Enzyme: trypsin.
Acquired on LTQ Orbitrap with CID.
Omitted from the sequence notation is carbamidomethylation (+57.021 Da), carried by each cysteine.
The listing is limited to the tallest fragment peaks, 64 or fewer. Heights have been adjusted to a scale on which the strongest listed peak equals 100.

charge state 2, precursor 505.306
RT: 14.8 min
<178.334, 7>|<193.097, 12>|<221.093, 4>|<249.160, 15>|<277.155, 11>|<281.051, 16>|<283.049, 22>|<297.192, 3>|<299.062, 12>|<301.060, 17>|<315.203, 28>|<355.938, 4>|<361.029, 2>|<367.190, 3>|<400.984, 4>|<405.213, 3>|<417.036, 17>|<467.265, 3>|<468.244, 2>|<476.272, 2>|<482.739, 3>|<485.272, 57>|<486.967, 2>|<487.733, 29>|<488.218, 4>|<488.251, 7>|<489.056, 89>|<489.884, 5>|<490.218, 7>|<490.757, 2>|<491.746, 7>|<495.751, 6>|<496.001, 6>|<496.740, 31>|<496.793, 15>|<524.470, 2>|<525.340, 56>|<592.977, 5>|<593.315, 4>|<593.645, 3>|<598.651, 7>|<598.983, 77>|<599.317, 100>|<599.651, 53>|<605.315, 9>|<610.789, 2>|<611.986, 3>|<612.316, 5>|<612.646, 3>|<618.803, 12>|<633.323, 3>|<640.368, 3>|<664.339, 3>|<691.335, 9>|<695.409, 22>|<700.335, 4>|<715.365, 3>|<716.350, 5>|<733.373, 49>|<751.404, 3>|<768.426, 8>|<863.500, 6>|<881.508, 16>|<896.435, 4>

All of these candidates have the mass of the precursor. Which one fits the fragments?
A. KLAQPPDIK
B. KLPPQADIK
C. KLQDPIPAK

Candidate C: KLQDPIPAK.

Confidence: near certain
Fragment annotation: 297.192 y3-18 | 315.203 y3 | 467.265 b4-18 | 468.244 b4-17 | 485.272 b4 | 496.793 prec-17^2 | 525.340 y5 | 640.368 y6 | 695.409 b6 | 751.404 y7-17 | 768.426 y7 | 863.500 b8 | 881.508 y8